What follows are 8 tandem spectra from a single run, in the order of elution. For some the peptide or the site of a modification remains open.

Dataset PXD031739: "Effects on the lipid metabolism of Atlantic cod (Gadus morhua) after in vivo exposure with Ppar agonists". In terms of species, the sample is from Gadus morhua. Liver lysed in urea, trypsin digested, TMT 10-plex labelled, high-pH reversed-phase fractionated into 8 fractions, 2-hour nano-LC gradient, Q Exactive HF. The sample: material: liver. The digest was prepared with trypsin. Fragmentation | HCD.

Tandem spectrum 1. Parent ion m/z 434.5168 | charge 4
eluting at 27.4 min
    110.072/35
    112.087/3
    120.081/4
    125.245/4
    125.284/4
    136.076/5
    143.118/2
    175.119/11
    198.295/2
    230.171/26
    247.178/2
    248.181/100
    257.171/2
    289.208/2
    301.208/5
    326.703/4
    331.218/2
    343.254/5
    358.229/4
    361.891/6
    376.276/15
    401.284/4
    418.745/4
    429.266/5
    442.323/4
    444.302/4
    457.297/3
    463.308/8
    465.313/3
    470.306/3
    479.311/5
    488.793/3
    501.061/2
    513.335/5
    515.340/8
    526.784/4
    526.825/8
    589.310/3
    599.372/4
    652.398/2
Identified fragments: y1 +K[+229.1629] (376.276), y2 +H (513.335), y2 2+ (257.171), b1 +[+229.1629]-T (331.218), b2 +I (444.302), b3 +A (515.340), b4 +H (652.398), b4 2+ (326.703), b7-H2O 2+ (488.793), Imm-H (110.072), intact tag (230.171)
Candidate: [+229.1629]-TIAHLQTVQHK[+229.1629] selected as M+1
ID confidence: 99%
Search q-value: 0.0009; Order taken from the database: L5-Q9

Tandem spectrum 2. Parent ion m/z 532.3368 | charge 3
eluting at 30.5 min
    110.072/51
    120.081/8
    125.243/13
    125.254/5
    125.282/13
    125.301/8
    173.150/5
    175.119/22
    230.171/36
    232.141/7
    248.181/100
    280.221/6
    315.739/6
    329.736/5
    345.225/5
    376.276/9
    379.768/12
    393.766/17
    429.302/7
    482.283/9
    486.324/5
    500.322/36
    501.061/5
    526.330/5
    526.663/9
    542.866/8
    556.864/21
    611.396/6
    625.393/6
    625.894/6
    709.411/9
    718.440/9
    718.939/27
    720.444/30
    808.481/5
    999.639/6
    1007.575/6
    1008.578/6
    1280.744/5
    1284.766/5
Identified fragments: y1 +R (175.119), y2 +G (232.141), y3 +I (345.225), y4 +H (482.283), y6 +NI (709.411), y7 +V (808.481), y9 +AQ (1007.575), b2 2+ +[+229.1629]-K[+229.1629]A (329.736), b3 2+ +Q (393.766), b5 +VN (999.639), b5 2+ (500.322), b6 2+ +I (556.864), b7 2+ +H (625.393), precursor-NH3 3+ (526.330), Imm-H (110.072), intact tag (230.171), precursor-NH3 3+ iso1 (526.663), b7 2+ iso1 (625.894), y9 iso1 (1008.578)
Candidate: [+229.1629]-K[+229.1629]AQVNIHIGR selected as M+1
ID confidence: 99%
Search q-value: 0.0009; Order taken from the database: none

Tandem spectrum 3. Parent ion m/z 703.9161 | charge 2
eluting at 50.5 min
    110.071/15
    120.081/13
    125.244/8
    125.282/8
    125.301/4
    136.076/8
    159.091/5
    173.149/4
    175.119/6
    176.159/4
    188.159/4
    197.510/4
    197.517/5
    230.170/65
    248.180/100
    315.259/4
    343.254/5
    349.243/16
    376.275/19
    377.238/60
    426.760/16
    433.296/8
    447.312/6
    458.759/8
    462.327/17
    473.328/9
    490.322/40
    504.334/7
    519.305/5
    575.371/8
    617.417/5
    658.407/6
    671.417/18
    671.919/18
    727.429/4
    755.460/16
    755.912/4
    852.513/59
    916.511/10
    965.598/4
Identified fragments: y1 +K[+229.1629] (376.275), y2 +G (433.296), y3 +A (504.334), y4 +A (575.371), y7 +PPM[+15.9949] (916.511), y7 2+ (458.759), b1 +[+229.1629]-F (377.238), b2 +I (490.322), y5-CH4SO (658.407), y6-CH4SO (755.460), y7-CH4SO (852.513), y7-CH4SO 2+ (426.760), y8-CH4SO (965.598), a1 (349.243), a2 (462.327), precursor-CH4SO 2+ (671.417), Imm-F (120.081), intact tag (230.170), precursor-CH4SO 2+ iso1 (671.919)
Candidate: [+229.1629]-FIPPM[+15.9949]AAGK[+229.1629] selected as M+1
ID confidence: 95%
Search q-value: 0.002; Order taken from the database: P3-M5

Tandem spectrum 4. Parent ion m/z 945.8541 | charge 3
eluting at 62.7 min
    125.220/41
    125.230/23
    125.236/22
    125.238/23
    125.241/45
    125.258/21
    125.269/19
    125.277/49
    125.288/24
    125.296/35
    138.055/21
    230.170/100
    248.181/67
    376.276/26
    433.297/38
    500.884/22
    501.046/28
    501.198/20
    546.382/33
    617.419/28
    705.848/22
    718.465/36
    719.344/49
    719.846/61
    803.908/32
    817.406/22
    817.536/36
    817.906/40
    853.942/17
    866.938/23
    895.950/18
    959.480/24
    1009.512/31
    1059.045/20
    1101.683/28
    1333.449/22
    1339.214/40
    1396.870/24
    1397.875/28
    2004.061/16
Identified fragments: y1 +K[+229.1629] (376.276), y2 +G (433.297), y3 +L (546.382), y4 +A (617.419), y5 +T (718.465), y6 +V (817.536), y9 +GQV (1101.683), y12 +PVV (1396.870), b8 2+ (719.344), b10 2+ +PV (817.406), b11 2+ +V (866.938), b13 2+ +GQ (959.480), intact tag (230.170), b8 2+ iso1 (719.846), b10 2+ iso1 (817.906), y12 iso1 (1397.875)
Candidate: [+229.1629]-GNC[+57.0215]C[+57.0215]AC[+57.0215]QK[+229.1629]PVVGQVVTALGK[+229.1629] selected as M+2
ID confidence: 99%
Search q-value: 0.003; Order taken from the database: G1-K8, P9-V10, G12-Q13

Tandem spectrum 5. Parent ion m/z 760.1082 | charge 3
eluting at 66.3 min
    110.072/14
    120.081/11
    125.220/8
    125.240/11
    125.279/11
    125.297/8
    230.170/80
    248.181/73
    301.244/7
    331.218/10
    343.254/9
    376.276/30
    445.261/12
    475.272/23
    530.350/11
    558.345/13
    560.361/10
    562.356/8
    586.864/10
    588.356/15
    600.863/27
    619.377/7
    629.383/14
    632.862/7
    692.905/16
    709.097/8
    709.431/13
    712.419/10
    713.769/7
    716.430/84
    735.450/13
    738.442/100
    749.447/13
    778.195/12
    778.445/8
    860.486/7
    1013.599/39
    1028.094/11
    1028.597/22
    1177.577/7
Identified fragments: y1 +K[+229.1629] (376.276), y2 +W (562.356), y3 +G (619.377), y4 +P (716.430), y7 +PSL (1013.599), y11 2+ (860.486), b1 +[+229.1629]-T (331.218), b2 +N (445.261), b3 +L (558.345), b4 +A (629.383), b7 2+ +M[+15.9949]MK[+229.1629] (632.862), b5-CH4SO (712.419), a3 (530.350), precursor-CH4SO 3+ (738.442), intact tag (230.170)
Candidate: [+229.1629]-TNLAM[+15.9949]MK[+229.1629]PSLPGWK[+229.1629] selected as M+1
ID confidence: 70%
Close rivals: [+229.1629]-TNLAMM[+15.9949]K[+229.1629]PSLPGWK[+229.1629] selected as M+1 (confidence 30%)
Too few site-determining ions to place the modification firmly.

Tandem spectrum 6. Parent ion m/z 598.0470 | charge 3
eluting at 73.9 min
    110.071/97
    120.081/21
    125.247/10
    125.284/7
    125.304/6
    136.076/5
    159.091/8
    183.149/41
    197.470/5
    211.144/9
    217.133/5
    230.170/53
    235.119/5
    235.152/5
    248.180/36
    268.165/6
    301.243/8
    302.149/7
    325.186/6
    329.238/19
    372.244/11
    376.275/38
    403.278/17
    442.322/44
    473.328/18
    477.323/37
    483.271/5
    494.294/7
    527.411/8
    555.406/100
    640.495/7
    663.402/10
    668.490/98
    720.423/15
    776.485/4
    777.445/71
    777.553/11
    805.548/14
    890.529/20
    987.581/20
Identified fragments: y1 +K[+229.1629] (376.275), y2 +T (477.323), y3 +W (663.402), y4 +G (720.423), y5 +G (777.445), y6 +L (890.529), y7 +P (987.581), y7 2+ (494.294), b1 +[+229.1629]-V (329.238), b2 +L (442.322), b3 +L (555.406), b4 +L (668.490), b5 +H (805.548), b5 2+ (403.278), a1 (301.243), a3 (527.411), a4 (640.495), a5 (777.553), PL-CO internal (183.149), PL internal (211.144), HP internal (235.119), PLG internal (268.165), PLGG internal (325.186), Imm-H (110.071), Imm-W (159.091), intact tag (230.170)
Candidate: [+229.1629]-VLLLHPLGGWTK[+229.1629]
ID confidence: 99%
Mass error: +0.8 ppm; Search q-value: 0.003; Order taken from the database: none

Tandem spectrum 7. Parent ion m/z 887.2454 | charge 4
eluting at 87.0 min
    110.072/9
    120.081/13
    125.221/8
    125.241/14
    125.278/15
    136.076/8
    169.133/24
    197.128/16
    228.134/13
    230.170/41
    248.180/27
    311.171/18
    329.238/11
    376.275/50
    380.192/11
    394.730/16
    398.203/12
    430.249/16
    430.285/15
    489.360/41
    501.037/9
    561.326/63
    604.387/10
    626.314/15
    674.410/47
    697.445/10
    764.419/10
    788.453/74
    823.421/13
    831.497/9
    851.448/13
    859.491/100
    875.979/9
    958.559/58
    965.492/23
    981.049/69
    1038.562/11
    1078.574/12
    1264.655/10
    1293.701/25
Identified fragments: y1 +K[+229.1629] (376.275), y2 +I (489.360), y3 +D (604.387), y4 +C[+57.0215] (764.419), y5 +S (851.448), y6 +N (965.492), y7 +L (1078.574), y8 +W (1264.655), y10 2+ +K[+229.1629]E (875.979), y12 2+ +PI (981.049), y13 2+ +D (1038.562), y18 2+ (1293.701), b1 +[+229.1629]-V (329.238), b2 +T (430.285), b3 +M (561.326), b4 +I (674.410), b5 +N (788.453), b6 +A (859.491), b7 +V (958.559), a6 (831.497), VP-CO internal (169.133), VP internal (197.128), IN internal (228.134), PVN internal (311.171), PVNS internal (398.203), PVNSLD internal (626.314), PIK[+229.1629]E internal (697.445), intact tag (230.170)
Candidate: [+229.1629]-VTMINAVPVNSLDPIK[+229.1629]EWLNSC[+57.0215]DIK[+229.1629] selected as M+2
ID confidence: 98%
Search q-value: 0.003; Order taken from the database: P8-L12, P14-I15, K16-E17

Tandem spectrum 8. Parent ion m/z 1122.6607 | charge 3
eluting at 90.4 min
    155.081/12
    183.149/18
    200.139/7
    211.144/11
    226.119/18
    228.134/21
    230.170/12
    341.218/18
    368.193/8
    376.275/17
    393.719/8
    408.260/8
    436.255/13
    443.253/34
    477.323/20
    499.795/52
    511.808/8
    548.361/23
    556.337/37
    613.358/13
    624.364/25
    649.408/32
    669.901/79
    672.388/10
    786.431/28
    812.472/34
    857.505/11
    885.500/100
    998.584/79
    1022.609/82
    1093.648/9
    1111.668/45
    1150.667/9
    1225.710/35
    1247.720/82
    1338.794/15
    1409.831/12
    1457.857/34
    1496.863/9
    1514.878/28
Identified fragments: y1 +K[+229.1629] (376.275), y2 +T (477.323), y3 +A (548.361), y4 +T (649.408), y5 +Y (812.472), y7 +PI (1022.609), y7 2+ (511.808), y8 +A (1093.648), y9 +G (1150.667), y10 +P (1247.720), y10 2+ (624.364), y12 +PL (1457.857), y13 +G (1514.878), b5 (672.388), b7 +GG (786.431), b8 +V (885.500), b9 +I (998.584), b10 +I (1111.668), b11 +N (1225.710), b12 +I (1338.794), b13 +A (1409.831), b14 +S (1496.863), a8 (857.505), GP internal (155.081), PL-CO internal (183.149), IN-CO internal (200.139), PL internal (211.144), PGA internal (226.119), IN internal (228.134), IIN internal (341.218), PLPGA internal (436.255), intact tag (230.170)
Candidate: [+229.1629]-LSGGQGGVIINIASLAGLGPLPGAPIYTATK[+229.1629] selected as M+1
ID confidence: 99%
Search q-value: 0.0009; Order taken from the database: L1-Q5, L15-L18, P20-L21, P25-I26